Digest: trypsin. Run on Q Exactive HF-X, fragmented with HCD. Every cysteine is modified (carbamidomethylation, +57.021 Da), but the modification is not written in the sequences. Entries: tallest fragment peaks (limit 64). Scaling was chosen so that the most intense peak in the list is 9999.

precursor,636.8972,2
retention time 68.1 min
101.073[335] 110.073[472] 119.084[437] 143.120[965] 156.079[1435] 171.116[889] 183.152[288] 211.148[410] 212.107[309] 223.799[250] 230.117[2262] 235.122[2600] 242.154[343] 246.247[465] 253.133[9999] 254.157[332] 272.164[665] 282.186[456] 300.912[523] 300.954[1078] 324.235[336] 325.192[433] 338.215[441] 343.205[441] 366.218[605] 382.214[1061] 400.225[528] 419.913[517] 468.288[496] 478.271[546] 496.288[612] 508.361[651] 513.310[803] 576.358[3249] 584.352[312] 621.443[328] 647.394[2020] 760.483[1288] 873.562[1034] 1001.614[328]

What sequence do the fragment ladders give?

The precursor ion at m/z 636.8972 carries charge 2+, so its neutral mass is 1271.780 Da.

The y series goes from the C-terminus, and its starting value is water plus a proton (19.018):
y1 156.079: +137.061 = H
y2 253.133: +97.054 = P
y3 366.218: +113.085 = L/I
y5 576.358: +210.140 = a gap that fits L/I + P (order open)
y6 647.394: +71.036 = A
y7 760.483: +113.089 = L/I
y8 873.562: +113.079 = L/I
Delta mass, final y ion to intact peptide (MH+): 399.23 = residues left unassigned

In the b series, reading runs from the N-terminus and begins at a proton (1.007):
b2 171.116: +170.109 = a gap that fits A + V, or G + L/I (order open)
b3 272.164: +101.048 = T
b4 400.225: +128.061 = Q
b5 513.310: +113.085 = L/I

That gives <gap 170.109>TQLLA<gap 210.140>LPH; these steps do not settle the rest. L is written for L/I.

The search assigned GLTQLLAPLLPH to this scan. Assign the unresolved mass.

GL accounts for the 170.109 gap (calc. 170.106).
PL accounts for the 210.140 gap (calc. 210.137).
Calculated mass 1271.760 Da; observed 1271.780 Da.

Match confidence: 99%
Labelled peaks: {"y_2": 253.133, "y_5": 576.358, "y_2-H2O": 235.122, "internal-TQ": 230.117, "y_6": 647.394, "y_1": 156.079, "y_7": 760.483, "b_4-H2O": 382.214, "y_8": 873.562, "a_2": 143.120, "b_2": 171.116, "b_5": 513.310, "b_3": 272.164, "b_5-NH3": 496.288, "y_3": 366.218, "b_4": 400.225, "Imm-H": 110.073, "internal-LAP": 282.186, "internal-LTQ": 343.205, "internal-LTQ-H2O": 325.192, "internal-PL": 211.148, "internal-QL": 242.154, "internal-PLL": 324.235, "Imm-Q": 101.073, "internal-TQ-H2O": 212.107, "internal-PL-CO": 183.152}